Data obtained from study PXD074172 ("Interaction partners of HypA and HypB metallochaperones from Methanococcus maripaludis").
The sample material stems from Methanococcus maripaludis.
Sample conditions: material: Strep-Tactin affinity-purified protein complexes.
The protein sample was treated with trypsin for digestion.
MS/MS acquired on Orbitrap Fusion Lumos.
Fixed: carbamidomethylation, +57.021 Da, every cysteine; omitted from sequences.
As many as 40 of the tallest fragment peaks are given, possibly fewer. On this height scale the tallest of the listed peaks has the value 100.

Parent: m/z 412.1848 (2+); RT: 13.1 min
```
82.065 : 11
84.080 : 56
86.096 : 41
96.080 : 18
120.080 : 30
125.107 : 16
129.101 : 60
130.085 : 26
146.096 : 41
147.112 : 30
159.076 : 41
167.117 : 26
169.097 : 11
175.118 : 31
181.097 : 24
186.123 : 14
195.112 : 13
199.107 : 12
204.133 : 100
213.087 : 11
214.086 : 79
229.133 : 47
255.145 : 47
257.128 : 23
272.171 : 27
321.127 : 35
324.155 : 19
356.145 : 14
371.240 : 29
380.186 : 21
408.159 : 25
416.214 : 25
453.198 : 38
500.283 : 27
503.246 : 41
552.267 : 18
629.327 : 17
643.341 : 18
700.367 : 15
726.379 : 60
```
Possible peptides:
1. [+26.0157]-FM[+15.9949]SPDGK, probability 0.85
Monoisotopic mass: 822.3582 Da | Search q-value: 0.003 | Observed mass: 822.355 Da
Ions assigned: y1 (147.11), y2 (204.13), y4 (416.21), y5 (503.25), b2 (321.13), b3 (408.16), y1-H2O (129.10), y1-NH3 (130.09), y2-H2O (186.12), b2-CH4SO (257.13), a1 (146.10), precursor-CH4SO 2+ (380.19), imm(K-NH3) (84.08), imm(F) (120.08)